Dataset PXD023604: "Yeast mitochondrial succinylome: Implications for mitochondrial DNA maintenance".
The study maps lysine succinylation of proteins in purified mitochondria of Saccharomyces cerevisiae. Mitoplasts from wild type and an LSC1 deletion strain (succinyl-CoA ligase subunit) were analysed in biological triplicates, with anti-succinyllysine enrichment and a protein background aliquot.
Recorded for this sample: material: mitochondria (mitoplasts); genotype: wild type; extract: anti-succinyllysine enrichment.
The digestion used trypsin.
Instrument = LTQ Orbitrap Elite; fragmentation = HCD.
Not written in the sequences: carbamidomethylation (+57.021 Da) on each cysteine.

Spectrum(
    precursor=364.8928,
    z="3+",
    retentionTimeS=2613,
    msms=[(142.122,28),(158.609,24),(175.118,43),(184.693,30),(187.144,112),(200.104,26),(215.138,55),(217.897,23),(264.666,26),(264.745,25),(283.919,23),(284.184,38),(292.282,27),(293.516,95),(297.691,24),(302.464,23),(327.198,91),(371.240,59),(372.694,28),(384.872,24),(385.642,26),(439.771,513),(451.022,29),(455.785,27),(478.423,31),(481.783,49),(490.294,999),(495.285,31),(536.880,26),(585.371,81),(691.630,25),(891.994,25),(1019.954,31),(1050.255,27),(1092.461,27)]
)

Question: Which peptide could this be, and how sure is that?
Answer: ITHRPISIR
Conf.: 0.99

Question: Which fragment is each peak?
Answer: 175.118 is y1, 187.144 is a2, 215.138 is b2, 284.184 is y5-H2O 2+, 293.516 is y7 3+, 327.198 is y8 3+, 371.240 is y6 2+, 439.771 is y7 2+, 481.783 is y8-NH3 2+, 490.294 is y8 2+, 585.371 is y5